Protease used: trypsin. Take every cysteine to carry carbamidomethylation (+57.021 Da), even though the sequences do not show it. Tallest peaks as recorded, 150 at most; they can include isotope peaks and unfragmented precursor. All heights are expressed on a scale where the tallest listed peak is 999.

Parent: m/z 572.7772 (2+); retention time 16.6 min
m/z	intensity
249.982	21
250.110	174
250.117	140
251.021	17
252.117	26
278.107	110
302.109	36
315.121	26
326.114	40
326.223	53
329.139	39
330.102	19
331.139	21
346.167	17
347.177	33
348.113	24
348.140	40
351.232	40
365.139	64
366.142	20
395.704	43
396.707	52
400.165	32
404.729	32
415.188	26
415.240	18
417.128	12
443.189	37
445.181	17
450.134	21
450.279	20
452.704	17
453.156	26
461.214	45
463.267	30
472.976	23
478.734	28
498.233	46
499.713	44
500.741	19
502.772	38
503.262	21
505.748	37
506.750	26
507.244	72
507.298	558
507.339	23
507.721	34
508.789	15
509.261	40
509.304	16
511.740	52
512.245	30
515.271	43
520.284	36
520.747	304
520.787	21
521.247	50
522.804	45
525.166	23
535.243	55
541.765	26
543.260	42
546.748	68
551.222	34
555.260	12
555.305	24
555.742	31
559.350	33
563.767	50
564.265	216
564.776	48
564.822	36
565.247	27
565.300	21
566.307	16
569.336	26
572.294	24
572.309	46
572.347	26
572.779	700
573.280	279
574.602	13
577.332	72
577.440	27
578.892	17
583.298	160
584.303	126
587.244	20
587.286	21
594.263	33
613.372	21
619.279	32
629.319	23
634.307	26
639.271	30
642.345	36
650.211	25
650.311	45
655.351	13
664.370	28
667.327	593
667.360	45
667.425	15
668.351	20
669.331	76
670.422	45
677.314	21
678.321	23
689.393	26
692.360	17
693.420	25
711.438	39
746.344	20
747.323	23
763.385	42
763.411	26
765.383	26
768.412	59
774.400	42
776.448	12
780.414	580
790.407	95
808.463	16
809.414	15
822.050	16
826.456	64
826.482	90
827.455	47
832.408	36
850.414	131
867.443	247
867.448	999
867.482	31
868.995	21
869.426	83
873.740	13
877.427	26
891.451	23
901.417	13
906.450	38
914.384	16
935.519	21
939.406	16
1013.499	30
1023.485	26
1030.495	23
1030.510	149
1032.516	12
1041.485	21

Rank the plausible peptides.
NYSLCGFKR
Estimated confidence: 0.99
Next best: -

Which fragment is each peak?
250.117,a2
278.107,b2
331.139,int. LCG
348.113,b3-NH3
365.139,b3
366.142,b3 13C
450.279,y3
507.244,y8-NH3++
507.298,y4
563.767,prec-H2O++
564.265,prec-NH3++
572.779,prec++
573.280,prec++ 13C
650.311,y5-NH3
667.327,y5
763.385,y6-NH3
780.414,y6
850.414,y7-NH3
867.448,y7
1013.499,y8-NH3
1030.510,y8

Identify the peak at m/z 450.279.
Ion y3 is the peak at m/z 450.279: the last 3 residues (FKR), charge 1+.

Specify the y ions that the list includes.
y3, y4, y5, y6, y7 and y8.